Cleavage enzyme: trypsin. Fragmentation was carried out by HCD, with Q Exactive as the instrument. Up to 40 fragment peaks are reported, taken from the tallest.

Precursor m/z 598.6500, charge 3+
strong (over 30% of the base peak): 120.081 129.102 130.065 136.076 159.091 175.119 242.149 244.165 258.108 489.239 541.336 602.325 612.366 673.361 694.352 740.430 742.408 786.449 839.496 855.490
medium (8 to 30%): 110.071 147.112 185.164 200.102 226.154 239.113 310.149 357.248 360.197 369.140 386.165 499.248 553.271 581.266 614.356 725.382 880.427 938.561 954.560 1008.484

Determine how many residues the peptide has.
Residue count: 16.

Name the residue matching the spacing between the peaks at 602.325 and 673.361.
Difference 71.036, in line with alanine (A) (residue mass 71.037).

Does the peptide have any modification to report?
Nope.

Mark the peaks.
175.119 y1 +R; 360.197 y3 +QG; 489.239 y4 +E; 602.325 y5 +I; 673.361 y6 +A; 786.449 y7 +L; 581.266 b6; 694.352 b7 +L; 880.427 b8 +W; 1008.484 b9 +Q; 553.271 a6; 110.071 H immonium; 159.091 W immonium

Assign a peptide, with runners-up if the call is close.
LSGHEGLWQLAIEQGR - 99%

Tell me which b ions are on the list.
b6, b7, b8 and b9.

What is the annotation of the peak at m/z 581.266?
m/z 581.266 is b6: the first 6 residues (LSGHEG), charge 1+.

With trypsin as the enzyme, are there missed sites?
Missed cleavages: none.